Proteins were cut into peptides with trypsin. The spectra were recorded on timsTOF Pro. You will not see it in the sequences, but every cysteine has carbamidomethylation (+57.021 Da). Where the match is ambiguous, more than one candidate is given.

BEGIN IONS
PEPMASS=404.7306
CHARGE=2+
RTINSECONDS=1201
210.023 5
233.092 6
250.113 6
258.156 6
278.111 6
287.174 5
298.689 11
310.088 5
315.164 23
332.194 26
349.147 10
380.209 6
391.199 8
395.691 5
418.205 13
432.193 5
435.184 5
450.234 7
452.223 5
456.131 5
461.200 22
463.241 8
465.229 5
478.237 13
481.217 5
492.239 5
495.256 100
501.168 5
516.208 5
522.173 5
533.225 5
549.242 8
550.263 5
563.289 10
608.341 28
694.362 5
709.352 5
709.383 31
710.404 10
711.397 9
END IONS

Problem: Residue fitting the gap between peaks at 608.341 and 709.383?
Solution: The difference is 101.042, which corresponds to threonine (T), residue mass 101.048.

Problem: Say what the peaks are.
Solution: 332.194 = y3 +NAK; 495.256 = y4 +Y; 608.341 = y5 +I; 709.383 = y6 +T; 315.164 = y3-NH3; 478.237 = y4-NH3; 278.111 = int. YN; 391.199 = int. IYN

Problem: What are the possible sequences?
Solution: VTIYNAK
Chance of being right: 98%

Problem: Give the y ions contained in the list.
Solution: y3, y4, y5 and y6.

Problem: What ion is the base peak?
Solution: It is y4 at m/z 495.256: the last 4 residues (YNAK), charge 1+.

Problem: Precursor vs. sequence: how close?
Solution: m/z calculated: 404.7318. Resulting error: -3.0 ppm.